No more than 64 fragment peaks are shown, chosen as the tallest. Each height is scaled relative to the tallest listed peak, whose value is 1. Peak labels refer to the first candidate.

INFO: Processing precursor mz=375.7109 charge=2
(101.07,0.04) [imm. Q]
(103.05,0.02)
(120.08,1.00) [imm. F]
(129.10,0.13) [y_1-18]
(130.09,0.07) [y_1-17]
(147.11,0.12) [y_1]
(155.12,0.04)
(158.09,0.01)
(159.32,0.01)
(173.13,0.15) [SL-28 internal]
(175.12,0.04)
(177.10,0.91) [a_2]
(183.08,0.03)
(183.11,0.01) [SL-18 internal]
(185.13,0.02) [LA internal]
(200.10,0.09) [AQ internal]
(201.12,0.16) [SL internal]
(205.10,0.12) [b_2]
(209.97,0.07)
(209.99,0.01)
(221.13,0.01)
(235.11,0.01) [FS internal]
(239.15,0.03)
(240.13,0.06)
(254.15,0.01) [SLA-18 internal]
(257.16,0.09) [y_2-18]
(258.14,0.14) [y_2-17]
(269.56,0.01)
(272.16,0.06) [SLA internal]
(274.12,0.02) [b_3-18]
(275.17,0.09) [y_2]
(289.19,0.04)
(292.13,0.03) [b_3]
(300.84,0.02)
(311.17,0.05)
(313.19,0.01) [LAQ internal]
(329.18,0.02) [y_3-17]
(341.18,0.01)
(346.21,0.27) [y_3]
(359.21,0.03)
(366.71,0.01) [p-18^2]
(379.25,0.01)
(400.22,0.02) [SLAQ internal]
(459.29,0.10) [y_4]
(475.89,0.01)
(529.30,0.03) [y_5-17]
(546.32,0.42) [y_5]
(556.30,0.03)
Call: GFSLAQK (firm)
Modifications: none
Formula: C34H55N9O10
Monoisotopic mass: 749.4072 Da
Backbone bonds with an ion: 5 of 6
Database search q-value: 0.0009
Observed mass: 749.407 Da
Residues whose order the peaks leave open: G1-F2

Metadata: Peptides were generated by digestion with trypsin. These spectra were measured on Q Exactive HF.